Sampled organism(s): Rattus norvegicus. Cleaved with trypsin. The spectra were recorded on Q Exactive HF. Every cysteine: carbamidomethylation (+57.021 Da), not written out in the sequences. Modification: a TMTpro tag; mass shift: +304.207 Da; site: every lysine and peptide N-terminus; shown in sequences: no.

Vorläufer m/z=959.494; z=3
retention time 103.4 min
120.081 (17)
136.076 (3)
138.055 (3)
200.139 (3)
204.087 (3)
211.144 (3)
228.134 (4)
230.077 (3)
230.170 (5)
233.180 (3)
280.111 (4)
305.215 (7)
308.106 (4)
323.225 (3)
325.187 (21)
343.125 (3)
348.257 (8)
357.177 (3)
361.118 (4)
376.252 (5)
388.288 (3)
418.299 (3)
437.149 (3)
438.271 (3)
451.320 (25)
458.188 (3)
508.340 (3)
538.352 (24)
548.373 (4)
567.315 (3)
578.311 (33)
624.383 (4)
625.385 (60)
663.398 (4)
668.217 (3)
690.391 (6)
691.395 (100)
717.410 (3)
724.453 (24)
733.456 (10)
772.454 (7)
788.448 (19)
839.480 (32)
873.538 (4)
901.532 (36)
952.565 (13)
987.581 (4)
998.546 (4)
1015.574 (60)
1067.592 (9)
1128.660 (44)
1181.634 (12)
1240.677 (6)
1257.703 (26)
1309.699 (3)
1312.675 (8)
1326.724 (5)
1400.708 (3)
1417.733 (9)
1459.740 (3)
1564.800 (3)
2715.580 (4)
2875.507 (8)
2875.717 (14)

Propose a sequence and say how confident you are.
ASDLPLNIECFMNDLDVSSK 99%

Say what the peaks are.
120.081 -> immonium F, 200.139 -> int(LN-CO), 211.144 -> int(LP), 228.134 -> int(LN), 230.077 -> int(ND), 280.111 -> int(CF-CO), 305.215 -> tag ion, 308.106 -> int(CF), 325.187 -> int(PLN), 348.257 -> a1, 357.177 -> int(NIE), 361.118 -> int(MND), 376.252 -> b1, 437.149 -> int(ECF), 438.271 -> int(LPLN), 451.320 -> y1, 458.188 -> int(NDLD), 538.352 -> y2, 567.315 -> int(PLNIE), 578.311 -> b3, 625.385 -> y3, 663.398 -> a4, 691.395 -> b4, 724.453 -> y4, 788.448 -> b5, 839.480 -> y5, 873.538 -> a6, 901.532 -> b6, 952.565 -> y6, 987.581 -> a7, 998.546 -> b7-NH3, 1015.574 -> b7, 1067.592 -> y7, 1128.660 -> b8, 1181.634 -> y8, 1240.677 -> b9-NH3, 1257.703 -> b9, 1312.675 -> y9, 1400.708 -> b10-NH3, 1417.733 -> b10, 1459.740 -> y10, 1564.800 -> b11

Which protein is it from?
Heat shock 70 kDa protein 4L (Hspa4l, F7F2F3), residues 460 to 479.